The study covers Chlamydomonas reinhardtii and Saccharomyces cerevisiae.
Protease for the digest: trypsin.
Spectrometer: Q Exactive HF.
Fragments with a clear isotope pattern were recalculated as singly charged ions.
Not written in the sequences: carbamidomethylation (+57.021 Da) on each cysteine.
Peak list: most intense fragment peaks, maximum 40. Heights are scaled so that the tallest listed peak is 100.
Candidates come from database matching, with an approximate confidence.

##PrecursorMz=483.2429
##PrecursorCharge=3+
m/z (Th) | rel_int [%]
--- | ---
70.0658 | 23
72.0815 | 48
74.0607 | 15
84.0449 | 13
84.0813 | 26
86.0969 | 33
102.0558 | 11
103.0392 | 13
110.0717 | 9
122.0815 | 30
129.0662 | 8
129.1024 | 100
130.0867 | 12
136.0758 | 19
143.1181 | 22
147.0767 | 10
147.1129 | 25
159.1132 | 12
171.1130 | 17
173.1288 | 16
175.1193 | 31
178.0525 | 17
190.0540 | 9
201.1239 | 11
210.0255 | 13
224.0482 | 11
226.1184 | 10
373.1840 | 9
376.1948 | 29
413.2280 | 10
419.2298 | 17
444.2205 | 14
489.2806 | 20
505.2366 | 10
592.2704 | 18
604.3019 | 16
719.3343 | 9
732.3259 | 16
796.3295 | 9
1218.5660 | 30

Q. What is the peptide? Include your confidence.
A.
1. TKDREVDDLSNR (99%)

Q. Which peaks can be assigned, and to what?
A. y1 (175.1193); y3 (376.1948); y4 (489.2806); y5 (604.3019); y6 (719.3343); y10 (1218.5660); a1 (74.0607); imm. V (72.0815); imm. E-H2O (84.0449); imm. K-NH3 (84.0813); imm. L/I (86.0969); imm. E (102.0558)

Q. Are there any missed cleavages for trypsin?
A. No cut occurred after K2 and R4, so the count is 2.

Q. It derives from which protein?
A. LAS seventeen-binding protein 3 (LSB3, P43603, Saccharomyces cerevisiae), residues 362 to 373.